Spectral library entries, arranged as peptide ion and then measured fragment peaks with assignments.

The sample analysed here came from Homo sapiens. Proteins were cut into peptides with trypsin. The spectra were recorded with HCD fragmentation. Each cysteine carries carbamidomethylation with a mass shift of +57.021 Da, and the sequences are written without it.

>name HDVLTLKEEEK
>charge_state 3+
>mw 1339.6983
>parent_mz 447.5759
Peak m/z | Int. | Ion
110.072 | 78.2 | immonium H
129.103 | 100.0 | y1-H2O
130.087 | 30.0 | y1-NH3
131.082 | 13.1 | 
147.113 | 30.2 | y1
149.024 | 7.1 | 
159.077 | 10.1 | 
159.092 | 18.8 | 
187.108 | 13.3 | internal DV-CO
187.144 | 5.8 | 
195.114 | 13.0 | 
204.135 | 7.5 | 
215.103 | 9.8 | internal DV
240.135 | 18.7 | 
241.083 | 7.8 | internal EE-H2O
253.094 | 57.8 | b2
258.146 | 38.3 | y2-H2O
259.093 | 8.4 | internal EE
276.156 | 26.2 | y2
288.084 | 12.1 | 
323.156 | 8.5 | y5-NH3++
331.673 | 14.6 | y5++
334.152 | 20.2 | b3-H2O
341.194 | 15.6 | 
352.163 | 56.3 | b3
359.029 | 14.2 | 
361.027 | 59.4 | 
369.180 | 6.8 | 
387.189 | 20.4 | y3-H2O
405.201 | 10.5 | y3
412.232 | 16.9 | 
431.088 | 8.4 | 
437.259 | 6.3 | 
438.738 | 7.2 | y7++
441.571 | 29.5 | parent-H2O+++
459.757 | 12.1 | b8-H2O++
465.247 | 47.9 | b4
468.762 | 12.0 | b8++
495.280 | 8.0 | y8++
516.232 | 27.3 | y4-H2O
519.288 | 6.4 | 
523.265 | 10.0 | 
524.276 | 7.3 | b9-H2O++
533.285 | 18.5 | b9++
534.241 | 48.2 | y4
541.275 | 28.4 | 
548.284 | 58.8 | b5-H2O
566.295 | 37.1 | b5
597.807 | 6.9 | b10++
598.309 | 7.6 | b10++ isotope
602.330 | 17.7 | y10++
606.810 | 10.1 | 
640.344 | 41.7 | 
644.331 | 7.2 | y5-H2O
651.382 | 6.3 | a6
661.370 | 24.5 | b6-H2O
662.338 | 59.9 | y5
679.380 | 24.4 | b6
696.402 | 7.5 | 
775.424 | 19.8 | y6
826.423 | 20.8 | 
876.467 | 17.6 | y7
897.457 | 8.4 | 
989.546 | 6.5 | y8
//
Reliability: 99%

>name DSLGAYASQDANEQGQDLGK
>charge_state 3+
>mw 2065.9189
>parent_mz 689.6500
Peak m/z | Int. | Ion
129.102 | 12.4 | y1-H2O
136.076 | 18.1 | immonium Y
203.067 | 15.1 | b2
204.134 | 60.5 | y2
213.685 | 9.0 | 
213.992 | 10.7 | 
216.097 | 18.2 | internal SQ
225.124 | 7.5 | 
227.410 | 6.8 | 
235.107 | 13.6 | internal AY
244.092 | 19.9 | internal QD
255.019 | 16.4 | 
264.980 | 9.2 | 
273.030 | 7.6 | 
284.010 | 16.2 | 
292.131 | 9.9 | internal GAY
298.142 | 20.7 | b3-H2O
300.084 | 8.6 | 
301.116 | 8.5 | internal DAN
306.991 | 40.0 | 
313.025 | 71.5 | 
315.041 | 12.6 | 
316.147 | 9.2 | b3
317.021 | 10.4 | 
317.219 | 17.1 | y3
331.126 | 18.2 | internal SQD
363.165 | 9.3 | internal GAYA
367.713 | 7.9 | 
371.802 | 9.6 | 
373.173 | 16.0 | b4
404.377 | 13.3 | 
412.148 | 11.9 | 
431.231 | 8.7 | 
432.249 | 15.3 | y4
444.210 | 20.8 | b5
496.991 | 13.8 | 
560.315 | 11.5 | y5
572.222 | 12.7 | 
589.256 | 10.9 | b6-H2O
617.324 | 100.0 | y6
618.335 | 18.9 | 
643.287 | 11.0 | y12-NH3++
655.844 | 12.6 | 
656.847 | 89.7 | 
678.315 | 12.6 | b7
728.358 | 59.0 | y7-NH3
745.389 | 18.7 | y7
874.433 | 35.0 | y8
988.474 | 55.0 | y9
1007.447 | 15.1 | 
1016.993 | 10.6 | 
1059.496 | 13.0 | y10
1060.513 | 15.4 | 
1174.529 | 17.4 | y11
1175.516 | 15.9 | b12-H2O
2036.333 | 14.3 | 
//
Reliability: 99%

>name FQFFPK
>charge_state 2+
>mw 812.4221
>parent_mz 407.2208
Peak m/z | Int. | Ion
110.072 | 21.8 | 
116.071 | 3.8 | 
120.082 | 100.0 | immonium F
129.103 | 26.2 | y1-H2O
130.087 | 16.0 | y1-NH3
131.050 | 2.7 | 
143.082 | 3.6 | 
147.114 | 31.6 | y1
161.093 | 8.5 | 
165.103 | 23.0 | 
166.062 | 2.7 | 
175.120 | 4.2 | 
189.088 | 4.4 | 
201.125 | 3.0 | 
207.114 | 6.3 | 
209.105 | 3.9 | 
215.141 | 2.9 | 
226.156 | 11.2 | y2-H2O
242.083 | 3.3 | 
244.167 | 64.4 | y2
257.142 | 4.9 | 
258.147 | 8.2 | 
259.109 | 7.9 | b2-NH3
260.199 | 12.4 | 
267.152 | 2.7 | 
268.109 | 5.6 | 
276.134 | 16.6 | b2
276.158 | 2.7 | 
284.163 | 5.5 | 
285.137 | 16.9 | 
285.675 | 3.2 | 
324.680 | 3.6 | 
354.160 | 5.9 | 
372.167 | 9.4 | 
373.285 | 2.8 | 
389.242 | 5.7 | 
391.236 | 7.3 | y3
398.222 | 2.8 | 
423.206 | 7.2 | b3
441.776 | 14.0 | 
443.207 | 3.7 | 
460.316 | 4.8 | 
467.244 | 3.0 | 
485.253 | 3.0 | 
488.310 | 5.7 | 
515.815 | 2.7 | 
531.295 | 3.4 | 
538.305 | 21.8 | y4
544.254 | 2.9 | 
556.289 | 2.8 | 
558.829 | 6.1 | 
561.366 | 7.9 | 
580.330 | 3.0 | 
619.353 | 2.5 | 
639.332 | 3.7 | 
648.354 | 3.4 | 
649.339 | 20.5 | y5-NH3
657.337 | 4.1 | 
666.367 | 10.0 | y5
674.455 | 5.2 | 
708.350 | 2.5 | 
717.373 | 2.8 | 
745.486 | 13.5 | 
819.471 | 3.3 | 
//
Reliability: 99%

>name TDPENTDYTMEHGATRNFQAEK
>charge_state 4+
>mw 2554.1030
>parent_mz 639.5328
Peak m/z | Int. | Ion
102.055 | 20.9 | immonium E
110.071 | 23.3 | immonium H
120.081 | 22.0 | immonium F
129.066 | 25.5 | 
129.102 | 28.2 | y1-H2O
130.086 | 19.4 | y1-NH3
136.076 | 36.4 | immonium Y
145.098 | 10.9 | 
147.113 | 29.1 | y1
171.076 | 42.1 | 
189.087 | 39.6 | a2
199.108 | 48.0 | 
201.123 | 8.7 | 
216.098 | 9.6 | 
217.082 | 41.5 | b2
221.128 | 9.0 | 
227.102 | 41.3 | 
258.144 | 9.0 | y2-H2O
341.146 | 14.1 | internal PEN
347.191 | 8.7 | y3
362.136 | 8.8 | internal TME
420.216 | 11.1 | y11+++
557.215 | 18.3 | b5
561.291 | 21.4 | y10++
566.754 | 16.0 | 
567.006 | 10.0 | 
573.497 | 9.0 | 
573.751 | 11.7 | 
581.011 | 16.5 | 
581.261 | 23.6 | 
581.512 | 16.6 | 
585.514 | 62.0 | y20++++
585.765 | 100.0 | y20++++ isotope
586.015 | 76.6 | y20++++ 2nd isotope
595.280 | 10.0 | 
599.316 | 11.3 | 
615.515 | 9.3 | 
615.773 | 11.3 | 
629.818 | 33.7 | y11++
694.336 | 18.0 | y12++
699.313 | 13.8 | 
705.655 | 9.9 | 
727.339 | 10.5 | 
731.983 | 14.2 | 
741.992 | 11.3 | 
742.328 | 18.4 | 
759.856 | 22.2 | y13++
760.360 | 23.5 | y13++ isotope
764.332 | 11.8 | 
764.998 | 14.9 | 
775.011 | 11.9 | 
780.351 | 31.8 | y20+++
801.345 | 9.5 | 
810.385 | 29.1 | y14++
891.914 | 25.8 | y15++
949.424 | 23.2 | y16++
999.948 | 11.3 | y17++
1032.480 | 9.2 | 
1048.453 | 9.2 | y18-NH3++
1056.979 | 17.6 | y18++
1057.471 | 27.2 | 
1121.564 | 12.8 | y10
1121.999 | 13.4 | 
1122.531 | 8.5 | 
//
Reliability: 99%

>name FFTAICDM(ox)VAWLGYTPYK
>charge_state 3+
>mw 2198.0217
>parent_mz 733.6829
Peak m/z | Int. | Ion
101.071 | 6.8 | 
102.055 | 8.3 | 
103.054 | 3.8 | 
110.072 | 16.8 | 
120.081 | 100.0 | immonium F
129.102 | 33.5 | y1-H2O
130.065 | 23.2 | 
130.086 | 13.5 | y1-NH3
132.080 | 11.4 | 
133.043 | 4.4 | immonium C(cam)
136.076 | 36.4 | immonium Y
143.118 | 4.3 | internal VA-CO
144.081 | 17.6 | 
145.096 | 4.1 | internal TA-CO
147.112 | 27.6 | y1
155.081 | 8.0 | internal TA-H2O
159.092 | 63.7 | immonium W
170.060 | 6.6 | 
171.091 | 4.0 | 
171.112 | 4.4 | internal VA
173.092 | 9.8 | internal TA
175.119 | 16.5 | 
183.149 | 7.1 | 
185.128 | 2.9 | internal AI
185.165 | 3.1 | 
187.087 | 8.8 | 
193.097 | 3.5 | 
197.129 | 4.5 | 
199.106 | 3.3 | internal TP
201.124 | 6.5 | 
211.145 | 3.4 | 
215.139 | 4.4 | 
226.119 | 8.1 | 
233.128 | 31.1 | internal PY-CO
233.164 | 6.7 | 
242.150 | 3.0 | 
243.135 | 3.1 | 
255.149 | 3.5 | 
258.124 | 3.1 | internal AW
261.123 | 22.9 | internal PY
263.069 | 3.7 | internal DM(ox)
267.148 | 31.0 | a2
272.175 | 7.5 | 
276.065 | 6.6 | internal CD
295.142 | 14.3 | b2
310.176 | 22.8 | y2
322.140 | 6.5 | internal GYT
378.181 | 16.9 | b3-H2O
389.220 | 7.0 | y3-H2O
396.189 | 7.1 | b3
407.228 | 79.3 | y3
423.099 | 20.7 | internal CDM(ox)
449.219 | 8.1 | b4-H2O
464.249 | 3.7 | 
467.229 | 7.1 | b4
508.276 | 15.9 | y4
522.169 | 7.2 | internal CDM(ox)V
562.306 | 3.3 | b5-H2O
642.294 | 3.3 | 
671.344 | 3.0 | y5
710.351 | 4.2 | y6-H2O
728.359 | 49.9 | y6
841.440 | 18.1 | y7
1027.515 | 11.8 | y8
//
Reliability: 99%